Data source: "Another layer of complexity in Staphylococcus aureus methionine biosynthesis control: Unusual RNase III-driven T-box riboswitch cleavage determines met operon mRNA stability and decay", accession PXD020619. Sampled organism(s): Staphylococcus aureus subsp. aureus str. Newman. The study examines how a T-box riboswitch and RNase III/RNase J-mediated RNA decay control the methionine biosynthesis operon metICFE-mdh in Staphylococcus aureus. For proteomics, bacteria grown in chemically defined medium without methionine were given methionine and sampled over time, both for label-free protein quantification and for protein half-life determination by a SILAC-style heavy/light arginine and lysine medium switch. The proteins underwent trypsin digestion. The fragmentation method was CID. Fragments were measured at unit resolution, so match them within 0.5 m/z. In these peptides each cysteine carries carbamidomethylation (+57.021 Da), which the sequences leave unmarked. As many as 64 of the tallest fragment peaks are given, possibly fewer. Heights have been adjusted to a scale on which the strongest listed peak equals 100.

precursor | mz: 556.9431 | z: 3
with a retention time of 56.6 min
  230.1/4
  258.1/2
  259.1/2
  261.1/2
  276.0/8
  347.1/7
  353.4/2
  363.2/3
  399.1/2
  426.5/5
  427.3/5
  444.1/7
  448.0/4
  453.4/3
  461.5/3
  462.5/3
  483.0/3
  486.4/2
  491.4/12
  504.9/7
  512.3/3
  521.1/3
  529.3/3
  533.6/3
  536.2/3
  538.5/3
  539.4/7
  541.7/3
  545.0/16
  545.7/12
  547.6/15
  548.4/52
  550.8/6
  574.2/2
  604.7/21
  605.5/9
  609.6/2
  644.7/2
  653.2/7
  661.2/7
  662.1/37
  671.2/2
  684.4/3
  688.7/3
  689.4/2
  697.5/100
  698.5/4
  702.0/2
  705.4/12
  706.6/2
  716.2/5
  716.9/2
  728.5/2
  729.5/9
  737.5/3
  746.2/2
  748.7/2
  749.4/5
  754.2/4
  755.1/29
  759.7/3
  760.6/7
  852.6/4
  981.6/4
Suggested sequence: CDANISLR[+10.0083]PYGQEK[+8.0142], probability 0.99
Formula: C57[13C]12H111N15[15N]6O24S; Calculated mass: 1667.8056 Da; Precursor mass error: +1.1 ppm; Bonds covered: 7 of 13; Protein match: Aspartyl/glutamyl-tRNA(Asn/Gln) amidotransferase subunit B (gatB, A6QIC7); Protein positions: 191-204; Organism: Staphylococcus aureus; Order not shown by the fragments: L7-R8, P9-K14
Interpreted peaks:
729.5: y6
504.9: y8++
548.4: y9++
604.7: y10++
662.1: y11++
697.5: y12++
755.1: y13++
276.0: b2
347.1: b3
574.2: b5
661.2: b6
444.1: b4-NH3